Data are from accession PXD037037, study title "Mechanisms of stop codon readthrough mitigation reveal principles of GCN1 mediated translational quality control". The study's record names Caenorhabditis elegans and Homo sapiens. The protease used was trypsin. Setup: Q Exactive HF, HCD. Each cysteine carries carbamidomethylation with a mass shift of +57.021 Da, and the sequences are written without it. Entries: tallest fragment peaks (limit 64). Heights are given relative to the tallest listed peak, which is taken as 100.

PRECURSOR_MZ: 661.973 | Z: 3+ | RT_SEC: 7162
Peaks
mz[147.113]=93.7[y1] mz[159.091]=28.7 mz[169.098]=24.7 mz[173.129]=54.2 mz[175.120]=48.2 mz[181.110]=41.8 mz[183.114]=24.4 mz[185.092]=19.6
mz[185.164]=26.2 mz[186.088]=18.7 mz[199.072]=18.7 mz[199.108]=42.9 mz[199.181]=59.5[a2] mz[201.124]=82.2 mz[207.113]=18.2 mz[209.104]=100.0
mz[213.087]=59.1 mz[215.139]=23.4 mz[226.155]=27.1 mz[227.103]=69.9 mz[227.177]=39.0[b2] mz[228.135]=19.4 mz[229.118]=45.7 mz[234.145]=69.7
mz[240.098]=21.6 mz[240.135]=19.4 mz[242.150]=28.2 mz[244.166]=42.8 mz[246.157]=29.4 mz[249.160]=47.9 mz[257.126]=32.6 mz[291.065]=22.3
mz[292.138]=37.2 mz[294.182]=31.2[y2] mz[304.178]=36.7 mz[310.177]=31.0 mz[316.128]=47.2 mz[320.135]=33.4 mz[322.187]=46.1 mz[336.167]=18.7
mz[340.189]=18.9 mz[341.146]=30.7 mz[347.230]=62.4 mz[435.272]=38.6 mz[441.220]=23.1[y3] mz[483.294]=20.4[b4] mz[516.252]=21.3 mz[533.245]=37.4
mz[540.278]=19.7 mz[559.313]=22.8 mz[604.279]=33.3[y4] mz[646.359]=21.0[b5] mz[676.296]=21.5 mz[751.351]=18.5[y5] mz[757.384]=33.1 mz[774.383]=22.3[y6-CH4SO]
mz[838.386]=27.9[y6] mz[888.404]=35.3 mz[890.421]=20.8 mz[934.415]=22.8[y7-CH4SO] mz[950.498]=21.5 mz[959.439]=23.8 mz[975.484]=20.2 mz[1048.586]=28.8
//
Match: ILQQYPDQCSFYM(ox)FK
Estimated confidence: 0.99
Competing matches: none
Modified residues: oxidation on M13
Elemental formula: C91H130N20O26S2
Calculated monoisotopic mass: 1982.8907 Da
Intensity explained: 19%
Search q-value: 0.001
Order taken from the database: P6-C9